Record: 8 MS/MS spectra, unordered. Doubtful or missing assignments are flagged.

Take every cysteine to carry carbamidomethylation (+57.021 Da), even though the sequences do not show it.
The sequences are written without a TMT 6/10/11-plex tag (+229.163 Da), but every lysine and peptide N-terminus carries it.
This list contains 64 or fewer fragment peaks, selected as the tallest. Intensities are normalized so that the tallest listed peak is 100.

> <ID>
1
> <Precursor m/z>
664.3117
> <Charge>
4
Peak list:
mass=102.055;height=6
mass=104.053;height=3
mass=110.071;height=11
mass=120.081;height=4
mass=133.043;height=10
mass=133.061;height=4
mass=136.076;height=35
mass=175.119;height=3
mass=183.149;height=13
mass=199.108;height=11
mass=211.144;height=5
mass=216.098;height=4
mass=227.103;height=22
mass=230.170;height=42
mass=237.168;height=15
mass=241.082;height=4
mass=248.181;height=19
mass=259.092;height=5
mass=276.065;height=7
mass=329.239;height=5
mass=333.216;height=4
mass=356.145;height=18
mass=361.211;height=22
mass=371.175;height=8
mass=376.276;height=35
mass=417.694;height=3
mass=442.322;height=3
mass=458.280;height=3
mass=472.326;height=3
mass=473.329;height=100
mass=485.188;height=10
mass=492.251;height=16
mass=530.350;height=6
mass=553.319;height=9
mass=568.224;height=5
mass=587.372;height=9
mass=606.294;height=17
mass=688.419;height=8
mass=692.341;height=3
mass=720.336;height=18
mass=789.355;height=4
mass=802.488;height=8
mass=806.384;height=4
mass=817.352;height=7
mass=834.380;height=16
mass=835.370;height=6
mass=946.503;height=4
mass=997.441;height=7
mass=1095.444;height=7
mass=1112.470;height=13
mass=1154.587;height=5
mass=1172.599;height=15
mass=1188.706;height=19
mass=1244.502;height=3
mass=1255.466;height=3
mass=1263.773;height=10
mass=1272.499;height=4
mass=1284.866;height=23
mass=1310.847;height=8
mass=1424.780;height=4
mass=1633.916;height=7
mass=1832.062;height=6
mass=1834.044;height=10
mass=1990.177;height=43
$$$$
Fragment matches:
mz,ion
376.28,y1 +K
473.33,y2 +P
237.17,y2++
587.37,y3 +N
688.42,y4 +T
946.50,y6 +EE
1172.60,y8 +PE
361.21,b1 +M
492.25,b2 +M
606.29,b3 +N
720.34,b4 +N
834.38,b5 +N
997.44,b6 +Y
1112.47,b7 +D
1272.50,b8 +C
1154.59,y8-H2O
817.35,b5-NH3
1095.44,b7-NH3
1255.47,b8-NH3
333.22,a1
692.34,a4
806.38,a5
1244.50,a8
183.15,int(PL-CO)
199.11,int(PE-CO)
211.14,int(PL)
216.10,int(TN)
227.10,int(PE)
241.08,int(EE-H2O)
259.09,int(EE)
276.07,int(DC)
356.15,int(PEE)
371.18,int(CPL)
485.19,int(PEEE)
102.06,imm E
104.05,imm M
133.04,imm C(cam)
136.08,imm Y
230.17,whole tag
Proposed peptide: MMNNNYDCPLPEEETNPK (0.99)
Molecular formula: C106[13C]8H178N26[15N]2O38S3
Calculated monoisotopic mass: 2653.2228 Da
Protein match: Plakophilin-1 (PKP1, Q13835)
Precursor neutral mass: 2653.218 Da
Residues whose order the peaks leave open: P9-L10, P11-E12

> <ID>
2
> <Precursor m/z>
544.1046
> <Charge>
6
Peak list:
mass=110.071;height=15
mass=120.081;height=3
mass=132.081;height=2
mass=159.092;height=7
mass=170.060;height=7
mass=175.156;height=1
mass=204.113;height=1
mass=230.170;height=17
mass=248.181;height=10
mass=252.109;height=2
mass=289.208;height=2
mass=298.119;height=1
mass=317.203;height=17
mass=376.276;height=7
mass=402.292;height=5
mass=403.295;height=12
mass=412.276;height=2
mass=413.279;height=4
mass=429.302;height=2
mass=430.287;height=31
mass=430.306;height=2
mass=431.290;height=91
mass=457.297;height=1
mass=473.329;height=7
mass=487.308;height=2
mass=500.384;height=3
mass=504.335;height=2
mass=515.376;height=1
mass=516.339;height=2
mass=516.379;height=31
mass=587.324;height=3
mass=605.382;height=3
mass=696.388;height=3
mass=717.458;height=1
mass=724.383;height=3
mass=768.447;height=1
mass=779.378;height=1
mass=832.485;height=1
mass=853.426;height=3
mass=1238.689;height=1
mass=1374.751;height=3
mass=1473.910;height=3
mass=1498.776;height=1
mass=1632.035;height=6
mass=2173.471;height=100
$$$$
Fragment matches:
mz,ion
376.28,y1 +K
504.34,y2 +Q
605.38,y3 +T
768.45,y4 +Y
487.31,y2-NH3
110.07,imm H
120.08,imm F
159.09,imm W
230.17,whole tag
Proposed peptide: WQQGNVFSCSVMHEALHNHYTQK (0.60)
Precursor neutral mass: 3258.584 Da

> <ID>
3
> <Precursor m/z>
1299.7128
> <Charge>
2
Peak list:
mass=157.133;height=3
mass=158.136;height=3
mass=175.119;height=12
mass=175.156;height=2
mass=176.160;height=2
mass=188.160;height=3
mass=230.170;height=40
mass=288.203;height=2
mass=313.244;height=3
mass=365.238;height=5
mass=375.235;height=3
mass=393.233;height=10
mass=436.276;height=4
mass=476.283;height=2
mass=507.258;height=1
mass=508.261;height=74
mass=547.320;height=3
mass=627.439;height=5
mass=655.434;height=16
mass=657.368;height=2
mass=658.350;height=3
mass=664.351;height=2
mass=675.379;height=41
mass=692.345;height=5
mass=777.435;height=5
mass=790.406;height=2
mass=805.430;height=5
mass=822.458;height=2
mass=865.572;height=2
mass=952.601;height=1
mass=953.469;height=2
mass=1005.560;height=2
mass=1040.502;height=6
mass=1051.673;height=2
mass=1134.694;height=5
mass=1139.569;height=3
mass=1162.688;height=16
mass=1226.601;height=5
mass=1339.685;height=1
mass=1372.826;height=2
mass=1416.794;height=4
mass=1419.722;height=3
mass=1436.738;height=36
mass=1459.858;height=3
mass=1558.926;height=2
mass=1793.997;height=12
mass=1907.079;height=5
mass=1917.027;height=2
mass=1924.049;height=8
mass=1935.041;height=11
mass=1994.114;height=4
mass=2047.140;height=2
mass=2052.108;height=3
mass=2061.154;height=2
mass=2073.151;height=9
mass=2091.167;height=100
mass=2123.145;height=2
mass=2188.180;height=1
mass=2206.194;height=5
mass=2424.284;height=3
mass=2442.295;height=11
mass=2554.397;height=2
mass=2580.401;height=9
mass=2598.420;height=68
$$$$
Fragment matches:
mz,ion
175.12,y1 +R
288.20,y2 +L
375.24,y3 +S
476.28,y4 +T
547.32,y5 +A
675.38,y6 +Q
790.41,y7 +D
953.47,y8 +Y
1040.50,y9 +S
1139.57,y10 +V
1226.60,y11 +S
1339.69,y12 +L
1436.74,y13 +P
1794.00,y14 +K
1907.08,y15 +L
1994.11,y16 +S
2091.17,y17 +P
2206.19,y18 +D
393.23,b1 +Y
508.26,b2 +D
692.35,b4 +PS
805.43,b5 +L
1162.69,b6 +K
1372.83,b8 +PL
1459.86,b9 +S
1558.93,b10 +V
1924.05,b13 +SYD
2052.11,b14 +Q
2123.15,b15 +A
657.37,y6-H2O
658.35,y6-NH3
1419.72,y13-NH3
2073.15,y17-H2O
2188.18,y18-H2O
365.24,a1
664.35,a4
777.44,a5
1134.69,a6
2598.42,parent
655.43,int(PSLK)
865.57,int(PSLKPL)
230.17,whole tag
Proposed peptide: YDPSLKPLSVSYDQATSLR (0.99)
Molecular formula: C111[13C]8H190N26[15N]2O36
Calculated monoisotopic mass: 2597.4107 Da
Protein match: Carbonic anhydrase 2 (CA2, P00918)
Precursor neutral mass: 2597.411 Da
Residues whose order the peaks leave open: none

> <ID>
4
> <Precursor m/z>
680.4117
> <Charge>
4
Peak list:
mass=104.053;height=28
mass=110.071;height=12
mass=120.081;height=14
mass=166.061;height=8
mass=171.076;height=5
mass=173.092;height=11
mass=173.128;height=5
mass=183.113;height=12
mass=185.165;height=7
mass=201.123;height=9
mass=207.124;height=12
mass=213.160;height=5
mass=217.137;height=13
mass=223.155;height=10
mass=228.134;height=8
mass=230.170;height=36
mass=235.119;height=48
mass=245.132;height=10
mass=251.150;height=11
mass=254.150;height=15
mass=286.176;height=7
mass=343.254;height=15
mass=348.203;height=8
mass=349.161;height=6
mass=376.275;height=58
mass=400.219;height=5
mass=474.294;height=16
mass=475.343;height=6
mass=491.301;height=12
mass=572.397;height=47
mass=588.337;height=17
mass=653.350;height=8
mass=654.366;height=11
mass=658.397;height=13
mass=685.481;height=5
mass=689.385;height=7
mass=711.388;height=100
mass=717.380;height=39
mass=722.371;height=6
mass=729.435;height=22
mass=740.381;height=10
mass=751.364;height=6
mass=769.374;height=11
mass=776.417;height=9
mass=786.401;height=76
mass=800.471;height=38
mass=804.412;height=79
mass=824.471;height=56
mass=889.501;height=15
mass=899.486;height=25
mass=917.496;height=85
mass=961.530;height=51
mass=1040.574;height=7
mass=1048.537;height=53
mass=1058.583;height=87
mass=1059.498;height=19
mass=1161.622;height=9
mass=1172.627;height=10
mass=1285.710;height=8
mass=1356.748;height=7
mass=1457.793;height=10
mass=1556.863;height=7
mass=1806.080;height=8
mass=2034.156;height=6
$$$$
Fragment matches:
mz,ion
376.28,y1 +K
475.34,y2 +V
572.40,y3 +P
685.48,y4 +I
1806.08,y12
658.40,b4
729.44,b5 +A
800.47,b6 +A
2034.16,b15
120.08,imm F
230.17,whole tag
Proposed peptide: VLSEAAISASLEKFEIPVK (0.90)
Molecular formula: C117[13C]12H215N24[15N]3O35
Calculated monoisotopic mass: 2717.6188 Da
Protein match: Fatty acid CoA ligase Acsl3 (ACSL3, O95573)
Precursor neutral mass: 2717.618 Da
Residues whose order the peaks leave open: V1-E4, S8-E15

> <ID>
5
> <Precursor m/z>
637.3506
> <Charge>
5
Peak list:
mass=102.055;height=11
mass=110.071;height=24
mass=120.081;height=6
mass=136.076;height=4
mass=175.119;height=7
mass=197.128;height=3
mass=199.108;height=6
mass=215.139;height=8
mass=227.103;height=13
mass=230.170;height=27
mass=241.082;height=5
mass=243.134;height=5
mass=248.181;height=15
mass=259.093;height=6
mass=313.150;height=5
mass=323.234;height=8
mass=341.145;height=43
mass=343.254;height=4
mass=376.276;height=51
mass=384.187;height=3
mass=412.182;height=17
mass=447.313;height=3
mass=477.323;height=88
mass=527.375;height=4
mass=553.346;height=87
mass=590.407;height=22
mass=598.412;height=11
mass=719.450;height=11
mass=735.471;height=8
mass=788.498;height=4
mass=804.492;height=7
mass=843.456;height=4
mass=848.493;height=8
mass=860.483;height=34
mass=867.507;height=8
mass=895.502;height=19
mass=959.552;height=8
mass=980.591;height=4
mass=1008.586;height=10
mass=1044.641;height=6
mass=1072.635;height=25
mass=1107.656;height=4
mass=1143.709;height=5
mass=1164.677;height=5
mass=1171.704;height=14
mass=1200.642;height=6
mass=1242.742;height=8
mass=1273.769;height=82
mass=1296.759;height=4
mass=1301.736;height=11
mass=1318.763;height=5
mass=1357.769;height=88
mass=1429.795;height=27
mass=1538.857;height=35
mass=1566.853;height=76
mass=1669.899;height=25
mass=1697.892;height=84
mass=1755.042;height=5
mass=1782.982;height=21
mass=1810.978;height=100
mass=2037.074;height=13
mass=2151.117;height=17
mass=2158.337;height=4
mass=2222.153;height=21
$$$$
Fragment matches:
mz,ion
376.28,y1 +K
477.32,y2 +T
590.41,y3 +I
719.45,y4 +E
848.49,y5 +E
343.25,b1 +L
527.38,b3 +LA
598.41,b4 +A
735.47,b5 +H
895.50,b6 +C
1008.59,b7 +I
1107.66,b8 +V
1164.68,b9 +G
1301.74,b10 +H
1429.80,b11 +Q
1566.85,b12 +H
1697.89,b13 +M
1810.98,b14 +I
2037.07,b16 +PE
2151.12,b17 +N
2222.15,b18 +A
867.51,a6
980.59,a7
1538.86,a12
1669.90,a13
1782.98,a14
197.13,int(IT-H2O)
199.11,int(PE-CO)
215.14,int(IT)
227.10,int(PE)
241.08,int(EE-H2O)
243.13,int(LE)
259.09,int(EE)
341.15,int(PEN)
412.18,int(PENA)
102.06,imm E
110.07,imm H
230.17,whole tag
Proposed peptide: LLAAHCIVGHQHMIPENALEEITK (0.99)
Molecular formula: C135[13C]8H234N36[15N]2O39S2
Calculated monoisotopic mass: 3181.7146 Da
Protein match: Nuclear receptor-binding protein (NRBP1, Q9UHY1)
Precursor neutral mass: 3181.717 Da
Residues whose order the peaks leave open: L2-A3, P15-E16

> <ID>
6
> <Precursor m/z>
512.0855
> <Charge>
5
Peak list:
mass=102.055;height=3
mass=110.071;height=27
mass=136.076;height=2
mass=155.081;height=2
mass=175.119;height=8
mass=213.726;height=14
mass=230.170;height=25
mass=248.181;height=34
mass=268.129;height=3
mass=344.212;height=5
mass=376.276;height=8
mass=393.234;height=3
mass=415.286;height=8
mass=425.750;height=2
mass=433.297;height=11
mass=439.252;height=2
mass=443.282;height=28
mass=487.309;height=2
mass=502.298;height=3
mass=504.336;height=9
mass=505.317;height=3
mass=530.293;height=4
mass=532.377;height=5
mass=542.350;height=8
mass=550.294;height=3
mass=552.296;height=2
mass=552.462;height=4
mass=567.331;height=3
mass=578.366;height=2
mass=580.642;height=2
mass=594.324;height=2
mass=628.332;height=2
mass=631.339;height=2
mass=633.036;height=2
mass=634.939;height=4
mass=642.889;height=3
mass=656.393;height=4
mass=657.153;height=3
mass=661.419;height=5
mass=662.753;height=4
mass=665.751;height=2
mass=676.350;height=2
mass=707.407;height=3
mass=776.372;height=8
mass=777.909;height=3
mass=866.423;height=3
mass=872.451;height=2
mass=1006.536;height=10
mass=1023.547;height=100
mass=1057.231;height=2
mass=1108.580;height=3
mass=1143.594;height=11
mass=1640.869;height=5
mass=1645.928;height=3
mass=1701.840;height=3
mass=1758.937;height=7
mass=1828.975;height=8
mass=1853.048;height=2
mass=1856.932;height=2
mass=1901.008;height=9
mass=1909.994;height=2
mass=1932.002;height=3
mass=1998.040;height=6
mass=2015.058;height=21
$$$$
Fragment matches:
mz,ion
175.12,y1 +R
532.38,y2 +K
661.42,y3 +E
439.25,y5++ +TD
1006.54,y6 +E
1143.59,y7 +H
1758.94,y10 +KEE
1901.01,y12 +AA
2015.06,y13 +N
344.21,b2 +GG
443.28,b3 +V
542.35,b4 +V
656.39,b5 +N
578.37,b8++ +AAK
642.89,b9++ +E
707.41,b10++ +E
594.32,b13+++ +HET
1998.04,y13-NH3
415.29,a3
102.06,imm E
110.07,imm H
230.17,whole tag
Proposed peptide: GGVVNAAKEEHETDEKR (0.99)
Molecular formula: C100[13C]12H185N28[15N]3O36
Calculated monoisotopic mass: 2555.3912 Da
Protein match: U2 snRNP-associated SURP motif-containing protein (U2SURP, O15042)
Precursor neutral mass: 2555.391 Da
Residues whose order the peaks leave open: G1-G2

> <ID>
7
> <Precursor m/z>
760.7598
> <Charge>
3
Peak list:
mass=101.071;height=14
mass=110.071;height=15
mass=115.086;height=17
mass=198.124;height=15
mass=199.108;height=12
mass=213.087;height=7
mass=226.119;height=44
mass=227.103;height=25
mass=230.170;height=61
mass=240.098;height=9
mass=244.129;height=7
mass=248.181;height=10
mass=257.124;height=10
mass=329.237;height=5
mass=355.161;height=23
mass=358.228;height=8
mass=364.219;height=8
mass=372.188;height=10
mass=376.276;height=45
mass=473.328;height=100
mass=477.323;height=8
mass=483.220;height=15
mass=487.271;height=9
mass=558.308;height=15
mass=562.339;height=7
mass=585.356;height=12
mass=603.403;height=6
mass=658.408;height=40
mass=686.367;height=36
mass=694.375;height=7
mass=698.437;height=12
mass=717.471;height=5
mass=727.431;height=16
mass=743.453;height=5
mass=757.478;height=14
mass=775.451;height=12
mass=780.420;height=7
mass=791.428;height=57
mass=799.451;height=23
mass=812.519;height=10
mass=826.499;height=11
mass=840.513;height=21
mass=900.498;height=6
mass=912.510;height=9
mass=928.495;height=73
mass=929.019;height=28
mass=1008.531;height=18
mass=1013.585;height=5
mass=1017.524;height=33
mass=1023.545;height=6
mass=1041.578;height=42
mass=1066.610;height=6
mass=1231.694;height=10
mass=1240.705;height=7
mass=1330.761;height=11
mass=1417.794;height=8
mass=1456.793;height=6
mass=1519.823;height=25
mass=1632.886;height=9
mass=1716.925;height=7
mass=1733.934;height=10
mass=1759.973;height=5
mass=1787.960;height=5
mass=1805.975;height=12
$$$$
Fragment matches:
mz,ion
376.28,y1 +K
473.33,y2 +P
658.41,y4 +GQ
757.48,y5 +V
1013.59,y7 +QQ
358.23,b1 +Q
487.27,b2 +E
558.31,b3 +A
686.37,b4 +Q
799.45,b5 +L
928.50,b6 +E
1041.58,b7 +L
900.50,a6
355.16,int(PEQ)
483.22,int(PEQQ)
101.07,imm Q
230.17,whole tag
Proposed peptide: QEAQLELPEQQVGQPK (0.99)
Molecular formula: C94[13C]8H168N24[15N]2O32
Calculated monoisotopic mass: 2279.2527 Da
Protein match: Involucrin (IVL, P07476)
Precursor neutral mass: 2279.258 Da
Residues whose order the peaks leave open: P8-E9, G13-Q14

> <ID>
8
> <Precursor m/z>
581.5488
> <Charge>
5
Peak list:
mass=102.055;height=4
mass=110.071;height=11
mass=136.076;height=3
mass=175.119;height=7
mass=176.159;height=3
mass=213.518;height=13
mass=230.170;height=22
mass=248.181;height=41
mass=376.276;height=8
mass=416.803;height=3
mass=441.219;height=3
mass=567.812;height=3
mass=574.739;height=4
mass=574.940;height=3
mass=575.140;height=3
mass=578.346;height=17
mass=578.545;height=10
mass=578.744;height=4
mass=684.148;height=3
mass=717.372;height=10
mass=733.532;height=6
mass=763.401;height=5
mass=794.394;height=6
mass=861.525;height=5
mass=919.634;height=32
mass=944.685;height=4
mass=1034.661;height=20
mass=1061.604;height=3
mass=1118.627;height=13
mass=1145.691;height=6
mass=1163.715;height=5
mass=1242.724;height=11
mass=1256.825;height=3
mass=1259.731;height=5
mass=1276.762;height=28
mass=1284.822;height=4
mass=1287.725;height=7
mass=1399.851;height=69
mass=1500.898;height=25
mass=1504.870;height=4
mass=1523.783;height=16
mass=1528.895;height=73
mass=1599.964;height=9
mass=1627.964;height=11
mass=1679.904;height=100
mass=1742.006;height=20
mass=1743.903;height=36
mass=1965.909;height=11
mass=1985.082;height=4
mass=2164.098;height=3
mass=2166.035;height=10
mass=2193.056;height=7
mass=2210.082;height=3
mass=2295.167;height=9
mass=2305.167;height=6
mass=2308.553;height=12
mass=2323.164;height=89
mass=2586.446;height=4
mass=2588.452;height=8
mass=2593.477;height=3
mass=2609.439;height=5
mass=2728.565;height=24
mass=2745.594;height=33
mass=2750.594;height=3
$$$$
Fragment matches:
mz,ion
376.28,y1 +K
733.53,y2 +K
416.80,y3++ +V
919.63,y4 +S
1034.66,y5 +D
1276.76,y7 +NQ
1504.87,y9 +EV
944.69,b2 +KK
1284.82,b5 +PNE
1399.85,b6 +D
1528.90,b7 +E
1627.96,b8 +V
1742.01,b9 +N
1985.08,b11 +QD
1145.69,y6-NH3
1259.73,y7-NH3
1256.83,a5
1500.90,a7
1599.96,a8
102.06,imm E
230.17,whole tag
Proposed peptide: KKPNEDEVNQDSVKK (0.99)
Molecular formula: C113[13C]20H224N27[15N]5O38
Calculated monoisotopic mass: 2902.7102 Da
Protein match: Uncharacterized protein KIAA1143 (KIAA1143, Q96AT1)
Precursor neutral mass: 2902.708 Da
Residues whose order the peaks leave open: K1-K2, P3-E5

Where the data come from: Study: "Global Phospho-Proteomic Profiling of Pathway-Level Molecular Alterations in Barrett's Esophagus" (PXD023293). The sample was sourced from Homo sapiens. Protease used: trypsin. Instrument used: Q Exactive HF-X. Fragment m/z values are singly charged equivalents where a charge could be assigned, and as recorded otherwise.